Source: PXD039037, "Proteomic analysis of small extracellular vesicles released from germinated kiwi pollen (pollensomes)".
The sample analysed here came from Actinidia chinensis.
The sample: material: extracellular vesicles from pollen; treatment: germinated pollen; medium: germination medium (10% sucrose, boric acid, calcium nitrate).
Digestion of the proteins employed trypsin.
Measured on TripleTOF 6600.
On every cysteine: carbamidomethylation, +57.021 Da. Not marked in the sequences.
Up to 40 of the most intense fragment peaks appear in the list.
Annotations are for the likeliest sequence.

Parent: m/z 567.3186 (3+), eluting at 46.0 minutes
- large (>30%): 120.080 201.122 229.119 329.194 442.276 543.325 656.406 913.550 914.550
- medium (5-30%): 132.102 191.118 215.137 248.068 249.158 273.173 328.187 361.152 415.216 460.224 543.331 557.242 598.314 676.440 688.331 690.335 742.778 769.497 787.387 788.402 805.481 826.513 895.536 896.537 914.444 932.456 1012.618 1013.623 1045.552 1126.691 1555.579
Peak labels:
- 201.122: a2+
- 215.137: internal LT
- 229.119: b2+
- 248.068: internal SC
- 328.187: b3+
- 329.194: y3+
- 361.152: internal SCL
- 415.216: b4+
- 442.276: y4+
- 460.224: internal LVSC
- 543.325: y5+
- 557.242: b5-H2O+
- 656.406: y6+
- 688.331: b6+
- 769.497: y7+
- 787.387: b7+
- 826.513: y8+
- 895.536: y9-H2O+
- 913.550: y9+
- 1012.618: y10+
- 1013.623: y10+ isotope
Peptide: DLVSCLVSGLLTIGPR
Match probability: 99%
Not ruled out: none
Modified residues: only the fixed ones
Precursor error: +0.1 ppm
Explained intensity: 64%
Measured neutral mass: 1698.934 Da
Order not fixed by the main ion series: D1-L2, C5-L6, G14-R16